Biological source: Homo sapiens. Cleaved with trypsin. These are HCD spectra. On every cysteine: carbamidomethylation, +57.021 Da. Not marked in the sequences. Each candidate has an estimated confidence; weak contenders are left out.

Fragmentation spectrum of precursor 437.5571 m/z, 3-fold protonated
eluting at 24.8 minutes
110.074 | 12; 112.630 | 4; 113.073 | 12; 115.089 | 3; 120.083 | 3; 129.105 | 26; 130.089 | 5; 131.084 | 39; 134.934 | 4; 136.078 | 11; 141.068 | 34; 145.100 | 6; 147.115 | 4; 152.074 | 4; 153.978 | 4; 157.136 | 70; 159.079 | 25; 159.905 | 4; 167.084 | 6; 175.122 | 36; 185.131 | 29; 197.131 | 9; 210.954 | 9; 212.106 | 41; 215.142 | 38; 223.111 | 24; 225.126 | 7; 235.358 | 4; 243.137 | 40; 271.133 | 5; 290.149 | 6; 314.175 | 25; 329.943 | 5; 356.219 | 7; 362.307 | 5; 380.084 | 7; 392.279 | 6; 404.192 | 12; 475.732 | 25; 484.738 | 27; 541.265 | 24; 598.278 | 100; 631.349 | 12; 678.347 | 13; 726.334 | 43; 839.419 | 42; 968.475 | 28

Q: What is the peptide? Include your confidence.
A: GTAIELQGHNDR
Match probability: 0.99
Close rivals: none

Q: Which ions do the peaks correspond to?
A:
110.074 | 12 [imm H]; 112.630 | 4 [unassigned]; 113.073 | 12 [unassigned]; 115.089 | 3 [unassigned]; 120.083 | 3 [unassigned]; 129.105 | 26 [unassigned]; 130.089 | 5 [unassigned]; 131.084 | 39 [a2]; 134.934 | 4 [unassigned]; 136.078 | 11 [unassigned]; 141.068 | 34 [b2-H2O]; 145.100 | 6 [unassigned]; 147.115 | 4 [unassigned]; 152.074 | 4 [unassigned]; 153.978 | 4 [unassigned]; 157.136 | 70 [internal-AI-CO]; 159.079 | 25 [b2]; 159.905 | 4 [unassigned]; 167.084 | 6 [unassigned]; 175.122 | 36 [y1]; 185.131 | 29 [internal-AI]; 197.131 | 9 [unassigned]; 210.954 | 9 [unassigned]; 212.106 | 41 [b3-H2O]; 215.142 | 38 [internal-IE-CO]; 223.111 | 24 [unassigned]; 225.126 | 7 [internal-IE-H2O]; 235.358 | 4 [unassigned]; 243.137 | 40 [internal-IE]; 271.133 | 5 [y4++]; 290.149 | 6 [y2]; 314.175 | 25 [internal-AIE]; 329.943 | 5 [unassigned]; 356.219 | 7 [unassigned]; 362.307 | 5 [unassigned]; 380.084 | 7 [unassigned]; 392.279 | 6 [unassigned]; 404.192 | 12 [y3]; 475.732 | 25 [y8-H2O++]; 484.738 | 27 [y8++]; 541.265 | 24 [y4]; 598.278 | 100 [y5]; 631.349 | 12 [unassigned]; 678.347 | 13 [unassigned]; 726.334 | 43 [y6]; 839.419 | 42 [y7]; 968.475 | 28 [y8]